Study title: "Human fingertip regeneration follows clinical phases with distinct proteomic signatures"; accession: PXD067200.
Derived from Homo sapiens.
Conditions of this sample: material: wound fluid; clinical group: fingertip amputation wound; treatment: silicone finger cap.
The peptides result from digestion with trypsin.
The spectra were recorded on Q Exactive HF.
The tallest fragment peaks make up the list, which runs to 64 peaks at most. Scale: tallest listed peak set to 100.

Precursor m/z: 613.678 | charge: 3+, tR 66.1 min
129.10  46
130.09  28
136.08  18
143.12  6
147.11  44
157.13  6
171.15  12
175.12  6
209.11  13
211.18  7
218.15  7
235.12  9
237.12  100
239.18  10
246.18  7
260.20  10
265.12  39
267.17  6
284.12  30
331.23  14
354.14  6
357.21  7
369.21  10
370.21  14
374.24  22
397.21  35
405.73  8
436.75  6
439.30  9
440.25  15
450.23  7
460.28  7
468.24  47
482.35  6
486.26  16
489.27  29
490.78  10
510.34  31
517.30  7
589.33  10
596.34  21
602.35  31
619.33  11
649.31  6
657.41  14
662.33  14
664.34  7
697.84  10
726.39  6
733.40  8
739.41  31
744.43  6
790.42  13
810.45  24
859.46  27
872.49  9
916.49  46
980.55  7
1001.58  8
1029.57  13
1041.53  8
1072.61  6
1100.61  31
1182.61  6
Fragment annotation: 147.11 y1; 260.20 y2; 602.35 y5; 739.41 y6; 370.21 y6²⁺; 980.55 y8; 490.78 y8²⁺; 859.46 b8; 1100.61 b10; 619.33 b11²⁺; 790.42 b14²⁺; 129.10 y1-H2O; 130.09 y1-NH3; 1072.61 a10
Top hit: (carb)-TAAIKAM(ox)LQLHERGLK 25%; alternatively SSISVILTVEAVEHQVK 15%
The evidence is split between these peptides.
Observed mass: 1838.012 Da